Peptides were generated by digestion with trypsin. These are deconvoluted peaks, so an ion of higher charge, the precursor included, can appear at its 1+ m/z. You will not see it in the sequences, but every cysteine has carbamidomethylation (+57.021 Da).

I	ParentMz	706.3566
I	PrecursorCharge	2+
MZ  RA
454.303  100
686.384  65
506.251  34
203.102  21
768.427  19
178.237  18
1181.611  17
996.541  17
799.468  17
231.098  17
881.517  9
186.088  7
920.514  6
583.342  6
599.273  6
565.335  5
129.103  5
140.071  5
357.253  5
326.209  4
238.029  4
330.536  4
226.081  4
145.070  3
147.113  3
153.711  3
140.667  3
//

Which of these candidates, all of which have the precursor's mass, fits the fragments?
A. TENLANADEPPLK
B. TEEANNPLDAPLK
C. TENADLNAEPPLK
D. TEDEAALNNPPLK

The answer is C.

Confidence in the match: 99%
Peak assignments:
mz,ion
454.303,y4
203.102,a2
768.427,y7
1181.611,y11
996.541,y9
231.098,b2
881.517,y8
186.088,internal NA
583.342,y5
565.335,y5-H2O
129.103,y1-H2O
357.253,y3
147.113,y1